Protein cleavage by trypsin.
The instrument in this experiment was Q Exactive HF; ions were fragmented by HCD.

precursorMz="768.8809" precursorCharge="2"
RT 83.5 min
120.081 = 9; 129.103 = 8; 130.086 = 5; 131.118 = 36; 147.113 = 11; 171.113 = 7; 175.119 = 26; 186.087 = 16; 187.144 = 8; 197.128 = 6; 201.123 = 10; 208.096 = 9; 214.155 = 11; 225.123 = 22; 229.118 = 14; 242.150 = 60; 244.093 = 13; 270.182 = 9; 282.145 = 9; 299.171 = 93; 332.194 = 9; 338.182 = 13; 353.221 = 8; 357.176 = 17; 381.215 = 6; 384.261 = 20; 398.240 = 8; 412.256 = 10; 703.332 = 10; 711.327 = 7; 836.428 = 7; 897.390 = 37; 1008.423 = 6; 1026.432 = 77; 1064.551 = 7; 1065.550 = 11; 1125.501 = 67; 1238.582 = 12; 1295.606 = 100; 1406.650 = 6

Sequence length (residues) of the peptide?
Its length is 13 residues.

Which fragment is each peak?
1295.606 y11, 299.171 b3, 1026.432 y8, 1125.501 y9, 242.150 b2, 897.390 y7, 175.119 y1, 225.123 b2-NH3, 384.261 a4, 186.087 int(QG), 229.118 int(VE), 338.182 y2, 1238.582 y10, 214.155 a2, 703.332 y12-H2O²⁺, 412.256 b4, 201.123 int(VE-CO), 282.145 b3-NH3, 270.182 int(GLV), 398.240 int(QGLV), 171.113 int(GL), 711.327 y5, 1406.650 y12-NH3, 1008.423 y8-H2O

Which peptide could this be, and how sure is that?
  IQGLVEEGC[Carbamidomethyl]NVYR 99%